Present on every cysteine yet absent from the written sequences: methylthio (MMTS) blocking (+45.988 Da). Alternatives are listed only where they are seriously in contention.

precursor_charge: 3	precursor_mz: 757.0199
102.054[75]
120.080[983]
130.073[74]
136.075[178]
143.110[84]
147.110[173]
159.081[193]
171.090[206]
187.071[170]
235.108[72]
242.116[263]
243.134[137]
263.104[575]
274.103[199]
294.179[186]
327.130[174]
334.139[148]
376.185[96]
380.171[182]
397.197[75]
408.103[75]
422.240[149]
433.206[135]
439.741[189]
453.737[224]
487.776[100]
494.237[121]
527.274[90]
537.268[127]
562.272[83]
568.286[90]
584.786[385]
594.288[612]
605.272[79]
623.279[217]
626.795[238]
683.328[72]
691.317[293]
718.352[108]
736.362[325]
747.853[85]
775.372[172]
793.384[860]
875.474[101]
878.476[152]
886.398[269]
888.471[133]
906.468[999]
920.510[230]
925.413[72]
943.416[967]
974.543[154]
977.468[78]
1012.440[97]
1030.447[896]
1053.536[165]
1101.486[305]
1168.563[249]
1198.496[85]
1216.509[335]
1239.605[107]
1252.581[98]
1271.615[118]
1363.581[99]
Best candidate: EIHNELGLFDASGEYGDQFK
How sure: 99%
Mods: none | Formula: C101H145N25O35 | Calculated monoisotopic mass: 2268.0335 Da | Precursor mass error: +1.9 ppm | Explained intensity: 77% | Bonds covered: 15 of 19 | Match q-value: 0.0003 | From protein: KH domain-containing protein (HPBE_LOCUS7995, A0A183FL87) | Residues: 113-132 | Residues whose order the peaks leave open: E1-I2, H3-N4, E14-Y15, F19-K20
Peaks accounted for:
102.054[75] "a1"
120.080[983] "Imm-F"
130.073[74] "unknown"
136.075[178] "Imm-Y"
143.110[84] "unknown"
147.110[173] "unknown"
159.081[193] "unknown"
171.090[206] "unknown"
187.071[170] "internal DA"
235.108[72] "internal FD-CO"
242.116[263] "unknown"
243.134[137] "b2"
263.104[575] "internal FD"
274.103[199] "internal DAS"
294.179[186] "y2"
327.130[174] "unknown"
334.139[148] "internal FDA"
376.185[96] "internal LFD"
380.171[182] "unknown"
397.197[75] "b7++"
408.103[75] "unknown"
422.240[149] "y3"
433.206[135] "internal GLFD"
439.741[189] "unknown"
453.737[224] "b8++"
487.776[100] "unknown"
494.237[121] "b4"
527.274[90] "b9++"
537.268[127] "y4"
562.272[83] "unknown"
568.286[90] "unknown"
584.786[385] "b10++"
594.288[612] "y5"
605.272[79] "b5-H2O"
623.279[217] "b5"
626.795[238] "unknown"
683.328[72] "b13-H2O++"
691.317[293] "unknown"
718.352[108] "b6-H2O"
736.362[325] "b6"
747.853[85] "b14-H2O++"
775.372[172] "b7-H2O"
793.384[860] "b7"
875.474[101] "unknown"
878.476[152] "a8"
886.398[269] "y7"
888.471[133] "unknown"
906.468[999] "b8"
920.510[230] "unknown"
925.413[72] "y8-H2O"
943.416[967] "y8"
974.543[154] "unknown"
977.468[78] "unknown"
1012.440[97] "y9-H2O"
1030.447[896] "y9"
1053.536[165] "b9"
1101.486[305] "y10"
1168.563[249] "b10"
1198.496[85] "y11-H2O"
1216.509[335] "y11"
1239.605[107] "b11"
1252.581[98] "unknown"
1271.615[118] "unknown"
1363.581[99] "y12"

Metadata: The specimen is from Heligmosomoides polygyrus bakeri. The study compares the excretory-secretory proteins of Heligmosomoides polygyrus bakeri fourth-stage larvae, males and females, that developed in mice with dextran sulphate sodium-induced colitis or in untreated control mice. Larvae were collected six days after infection, cultured by sex, and their secreted proteins identified by LC-MS/MS. Cleaved with trypsin. These spectra were measured on LTQ Orbitrap Elite.